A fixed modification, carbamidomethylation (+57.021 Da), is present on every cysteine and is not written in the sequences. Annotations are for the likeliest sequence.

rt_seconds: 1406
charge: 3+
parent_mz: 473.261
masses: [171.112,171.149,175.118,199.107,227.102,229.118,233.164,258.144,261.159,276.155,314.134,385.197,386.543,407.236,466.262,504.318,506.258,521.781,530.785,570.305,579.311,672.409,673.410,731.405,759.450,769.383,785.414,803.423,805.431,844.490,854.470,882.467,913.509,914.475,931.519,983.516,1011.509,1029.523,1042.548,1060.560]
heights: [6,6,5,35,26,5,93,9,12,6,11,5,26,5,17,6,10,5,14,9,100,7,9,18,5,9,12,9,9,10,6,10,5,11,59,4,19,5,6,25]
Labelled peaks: y2 +EK (276.155), y6 (731.405), y7 +I (844.490), y8 +S (931.519), y8++ (466.262), y9 +E (1060.560), y9++ (530.785), y10++ +P (579.311), y10+++ (386.543), b2 +FI (261.159), y2-H2O (258.144), y8-H2O (913.509), y9-H2O (1042.548), y9-H2O++ (521.781), y10-H2O++ (570.305), a2 (233.164), int(IG) (171.112), int(PE-CO) (199.107), int(PE) (227.102), int(PES) (314.134)
Candidate sequences:
1. FIPESIGREIEK [0.99]
Mods: none | Calculated monoisotopic mass: 1416.7613 Da | Share of listed intensity explained: 76% | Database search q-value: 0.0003 | Observed mass: 1416.761 Da

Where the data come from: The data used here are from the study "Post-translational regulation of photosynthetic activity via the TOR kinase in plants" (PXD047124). Species: Nicotiana benthamiana. Experimental condition: material: leaf; treatment: vehicle (DMSO). Enzyme: trypsin. Tandem mass spectra were obtained on Q Exactive by means of HCD fragmentation.